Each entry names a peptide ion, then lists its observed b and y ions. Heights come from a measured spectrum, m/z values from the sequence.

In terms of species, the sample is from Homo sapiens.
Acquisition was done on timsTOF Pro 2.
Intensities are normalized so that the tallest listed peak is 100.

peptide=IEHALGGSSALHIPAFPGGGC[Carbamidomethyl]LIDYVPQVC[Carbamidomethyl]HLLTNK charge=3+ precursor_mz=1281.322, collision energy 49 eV
380.193 58 b3
451.230 82 b4
475.287 67 y4
621.336 100 b6
1036.542 69 b11
1209.641 57 y10
1454.775 43 b15

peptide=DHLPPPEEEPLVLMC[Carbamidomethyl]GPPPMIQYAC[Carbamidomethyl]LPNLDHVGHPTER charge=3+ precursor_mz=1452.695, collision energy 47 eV
253.093 93 b2
366.177 91 b3
463.230 74 b4
560.283 48 b5
639.321 37 y5
696.342 64 y6
932.470 83 y8
1044.463 74 b9
1060.521 76 y18(2+)
1597.793 100 b14

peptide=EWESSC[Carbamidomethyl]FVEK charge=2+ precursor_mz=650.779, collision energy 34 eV
276.155 100 y2
316.129 50 b2
375.224 57 y3
619.236 73 b5
682.323 60 y5
769.355 33 y6
856.387 61 y7
985.430 70 y8

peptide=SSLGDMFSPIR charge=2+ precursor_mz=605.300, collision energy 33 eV
288.155 49 b3
288.203 44 y2
345.177 37 b4
460.204 47 b5
472.288 97 y4
619.356 88 y5
750.397 38 y6
865.424 23 y7
922.445 100 y8
1035.529 37 y9
1122.561 20 y10

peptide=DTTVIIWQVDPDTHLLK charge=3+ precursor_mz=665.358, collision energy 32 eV
417.198 97 b4
530.282 61 b5
676.354 73 y11(2+)
789.438 100 y13(2+)
823.467 88 y7
838.972 89 y14(2+)
889.496 92 y15(2+)
938.494 71 y8
1037.563 42 y9
1165.621 60 y10

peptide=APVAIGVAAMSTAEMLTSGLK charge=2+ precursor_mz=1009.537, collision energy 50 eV
268.166 38 b3
317.218 8 y3
339.203 100 b4
404.250 32 y4
452.287 86 b5
505.298 30 y5
509.308 65 b6
608.377 47 b7
618.382 28 y6
679.414 78 b8
749.423 32 y7
750.451 47 b9
878.465 27 y8
881.491 23 b10
949.502 58 y9
968.523 24 b11
1050.550 30 y10
1069.571 23 b12
1137.582 21 y11
1140.608 24 b13
1268.622 36 y12
1269.651 23 b14
1339.660 36 y13
1410.697 30 y14
1566.787 10 y16
1679.871 12 y17

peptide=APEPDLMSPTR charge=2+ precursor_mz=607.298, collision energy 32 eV
276.167 79 y2
298.140 55 b3
373.219 57 y3
460.251 40 y4
510.219 100 b5
591.292 60 y5
704.376 51 y6
754.344 40 b7
819.403 62 y7
916.456 82 y8
1039.476 58 b10
1045.498 48 y9
1142.551 35 y10

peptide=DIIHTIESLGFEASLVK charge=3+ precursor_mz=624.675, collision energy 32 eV
446.297 65 y4
479.261 63 b4
517.334 46 y5
580.309 61 b5
646.377 97 y6
693.393 50 b6
793.445 12 y7
822.436 38 b7
850.467 100 y8
909.468 64 b8
1050.583 40 y10
1079.573 21 b10